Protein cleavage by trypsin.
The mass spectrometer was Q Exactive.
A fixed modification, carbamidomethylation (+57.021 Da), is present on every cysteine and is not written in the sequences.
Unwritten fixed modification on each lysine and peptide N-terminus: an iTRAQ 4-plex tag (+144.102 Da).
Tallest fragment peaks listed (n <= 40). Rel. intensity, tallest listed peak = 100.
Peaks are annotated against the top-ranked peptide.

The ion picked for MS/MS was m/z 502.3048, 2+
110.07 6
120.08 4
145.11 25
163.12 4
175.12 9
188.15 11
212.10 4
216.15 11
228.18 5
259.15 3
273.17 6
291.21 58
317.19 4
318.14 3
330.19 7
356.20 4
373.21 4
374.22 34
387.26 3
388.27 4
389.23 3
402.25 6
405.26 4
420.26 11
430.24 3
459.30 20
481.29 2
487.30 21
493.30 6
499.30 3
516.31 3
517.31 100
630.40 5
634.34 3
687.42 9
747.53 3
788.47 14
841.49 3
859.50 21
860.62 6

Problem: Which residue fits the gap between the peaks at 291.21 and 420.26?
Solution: Delta = 129.05; match: glutamate (E) (residue mass 129.04).

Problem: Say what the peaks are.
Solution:
- 517.31: y3
- 291.21: y1
- 374.22: b3
- 145.11: whole tag
- 487.30: b4
- 459.30: a4
- 788.47: y6
- 216.15: b1
- 188.15: a1
- 420.26: y2
- 687.42: y5
- 402.25: y2-H2O
- 493.30: precursor-H2O(2+)
- 630.40: y4
- 317.19: b2
- 356.20: b3-H2O
- 499.30: y3-H2O

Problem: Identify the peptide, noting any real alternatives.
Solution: {"ATGLPEK": "99%"}

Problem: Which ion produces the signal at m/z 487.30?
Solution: m/z 487.30, ion b4, the first 4 residues (ATGL), charge 1+.

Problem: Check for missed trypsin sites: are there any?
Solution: The peptide contains none.

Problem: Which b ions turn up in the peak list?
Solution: b1, b2, b3 and b4.